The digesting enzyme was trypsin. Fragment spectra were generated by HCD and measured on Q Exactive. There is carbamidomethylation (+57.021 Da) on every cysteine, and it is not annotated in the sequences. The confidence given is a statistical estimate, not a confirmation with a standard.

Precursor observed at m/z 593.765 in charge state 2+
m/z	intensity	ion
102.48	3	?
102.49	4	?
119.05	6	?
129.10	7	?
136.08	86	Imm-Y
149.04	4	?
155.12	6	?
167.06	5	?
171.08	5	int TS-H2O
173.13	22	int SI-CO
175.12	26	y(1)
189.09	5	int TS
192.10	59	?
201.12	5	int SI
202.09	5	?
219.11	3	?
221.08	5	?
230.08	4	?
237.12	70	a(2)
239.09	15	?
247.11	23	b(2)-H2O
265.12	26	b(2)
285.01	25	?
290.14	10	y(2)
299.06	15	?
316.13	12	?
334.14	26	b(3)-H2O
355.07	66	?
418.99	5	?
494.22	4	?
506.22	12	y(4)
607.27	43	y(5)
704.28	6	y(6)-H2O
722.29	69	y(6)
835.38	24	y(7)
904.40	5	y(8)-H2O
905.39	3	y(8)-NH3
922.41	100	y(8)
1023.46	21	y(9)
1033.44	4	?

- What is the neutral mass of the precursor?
  Neutral mass: 1185.515 Da; formula: (m/z − 1.00728) × 2.

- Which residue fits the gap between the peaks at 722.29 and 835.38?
  It works out to 113.09, which fits leucine or isoleucine (L/I) (residue mass 113.08).

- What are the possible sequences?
  1. YTSIDTSEDR, secure, 99%

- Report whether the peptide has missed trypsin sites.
  None were missed.

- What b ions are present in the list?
  b2.

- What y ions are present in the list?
  y1, y2, y4, y5, y6, y7, y8 and y9.